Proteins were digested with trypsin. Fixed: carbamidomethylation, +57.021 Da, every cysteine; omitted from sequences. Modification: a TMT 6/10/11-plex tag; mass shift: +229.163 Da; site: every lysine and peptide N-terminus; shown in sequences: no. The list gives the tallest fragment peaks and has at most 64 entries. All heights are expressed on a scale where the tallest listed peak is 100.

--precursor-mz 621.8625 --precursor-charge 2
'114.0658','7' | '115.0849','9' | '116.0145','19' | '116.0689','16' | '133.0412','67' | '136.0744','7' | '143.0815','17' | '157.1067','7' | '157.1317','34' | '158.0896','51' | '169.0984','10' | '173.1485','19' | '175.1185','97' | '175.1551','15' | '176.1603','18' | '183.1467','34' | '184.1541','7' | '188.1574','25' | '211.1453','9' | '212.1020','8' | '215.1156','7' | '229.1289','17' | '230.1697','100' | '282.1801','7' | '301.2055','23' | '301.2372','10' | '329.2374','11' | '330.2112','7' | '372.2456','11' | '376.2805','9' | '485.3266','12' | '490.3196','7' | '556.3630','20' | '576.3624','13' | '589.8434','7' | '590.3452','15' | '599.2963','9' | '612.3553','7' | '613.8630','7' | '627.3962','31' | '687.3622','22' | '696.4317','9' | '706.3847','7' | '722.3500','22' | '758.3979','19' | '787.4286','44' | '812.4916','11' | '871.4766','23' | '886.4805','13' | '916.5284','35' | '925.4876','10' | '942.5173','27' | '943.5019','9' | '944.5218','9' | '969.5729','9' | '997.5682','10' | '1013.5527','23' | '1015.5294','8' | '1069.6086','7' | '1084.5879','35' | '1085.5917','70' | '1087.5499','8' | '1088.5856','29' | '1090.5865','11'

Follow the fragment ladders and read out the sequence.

Precursor m/z = 621.8625, charge = 2+, neutral mass = 1241.710 Da.

y ladder from the C-terminus, baseline water + proton = 19.018:
y1 175.1185: +156.1007 = R
y 687.3622: +512.2437 = a gap, left open
y 758.3979: +71.0357 = A
y 871.4766: +113.0787 = L/I
y 942.5173: +71.0407 = A
Gap between the last y ion and the whole peptide (MH+): 300.20 = A with the terminal +229.16

b series, N-terminal residue first, counted from a proton (1.007):
b1 301.2055: +300.1982 = A with the terminal +229.16
b2 372.2456: +71.0401 = A
b3 485.3266: +113.0810 = L/I
b4 556.3630: +71.0364 = A
b5 627.3962: +71.0332 = A
b6 787.4286: +160.0324 = C(+57.02)
b8 997.5682: +210.1396 = maybe L/I + P; order not shown
Gap from the last b ion to MH+ - H2O: 227.14 = maybe A + R, or L/I + N, or Q + V; order not shown

Between the cleavages of b 997.5682 and y 175.1185, by the precursor mass: 71.04 = A

That gives AALAAC[210.1396 Da]AR; these steps do not settle the rest. Leu and Ile weigh the same, so both are written L.

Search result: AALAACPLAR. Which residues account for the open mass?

The gap of 210.1396 is PL, calculated 210.137.
The whole peptide comes to 1241.712 Da, against 1241.710 measured.

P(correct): 99%
Peak labels: 133.0412 is immonium C(cam); 157.1067 is y_1-H2O+; 158.0896 is y_1-NH3+; 175.1185 is y_1+; 229.1289 is y_2-NH3+; 230.1697 is cleaved tag; 282.1801 is internal-PLA; 301.2055 is b_1+; 372.2456 is b_2+; 485.3266 is b_3+; 556.3630 is b_4+; 599.2963 is y_5-NH3+; 627.3962 is b_5+; 687.3622 is y_6+; 758.3979 is y_7+; 787.4286 is b_6+; 871.4766 is y_8+; 925.4876 is y_9-NH3+; 942.5173 is y_9+; 969.5729 is a_8+; 997.5682 is b_8+